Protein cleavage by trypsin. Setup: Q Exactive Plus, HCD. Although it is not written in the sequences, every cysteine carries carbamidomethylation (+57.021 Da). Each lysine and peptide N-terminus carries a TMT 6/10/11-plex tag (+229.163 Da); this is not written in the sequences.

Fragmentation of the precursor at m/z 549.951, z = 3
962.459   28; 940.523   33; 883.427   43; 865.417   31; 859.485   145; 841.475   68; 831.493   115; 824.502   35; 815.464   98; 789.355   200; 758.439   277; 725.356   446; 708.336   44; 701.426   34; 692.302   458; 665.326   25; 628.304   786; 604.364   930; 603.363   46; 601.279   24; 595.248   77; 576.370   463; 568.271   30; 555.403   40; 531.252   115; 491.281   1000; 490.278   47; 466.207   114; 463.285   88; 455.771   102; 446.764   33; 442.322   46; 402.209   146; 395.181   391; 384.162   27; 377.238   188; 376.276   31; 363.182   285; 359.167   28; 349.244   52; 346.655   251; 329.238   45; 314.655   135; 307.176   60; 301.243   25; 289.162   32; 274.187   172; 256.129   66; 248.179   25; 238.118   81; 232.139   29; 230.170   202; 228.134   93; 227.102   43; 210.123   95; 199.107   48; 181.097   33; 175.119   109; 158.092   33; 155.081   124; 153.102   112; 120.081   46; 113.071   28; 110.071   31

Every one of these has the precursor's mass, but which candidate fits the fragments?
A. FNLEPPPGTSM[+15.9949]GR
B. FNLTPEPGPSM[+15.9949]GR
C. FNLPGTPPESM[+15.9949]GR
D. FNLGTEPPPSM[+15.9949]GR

Selected: C, FNLPGTPPESM[+15.9949]GR. Tally of matched b and y ions: 6 for A, 7 for B, 13 for C and 6 for D.

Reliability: 0.99
Peak labels:
120.08 imm. F
155.08 int(PG)
158.09 y1-NH3
175.12 y1
181.10 int(TP-H2O)
199.11 int(TP)
227.10 int(PE)
228.13 int(NL)
230.17 intact tag
232.14 y2
238.12 int(PGT-H2O)
256.13 int(PGT)
314.66 y6-CH4SO++
346.66 y6++
349.24 a1
363.18 y7-CH4SO++
377.24 b1
395.18 y7++
402.21 y4-CH4SO
463.29 a2
466.21 y4
491.28 b2
531.25 y5-CH4SO
576.37 a3
595.25 y5
604.36 b3
628.30 y6-CH4SO
692.30 y6
725.36 y7-CH4SO
758.44 b5
789.36 y7
831.49 a6
841.48 b6-H2O
859.49 b6
883.43 y9-CH4SO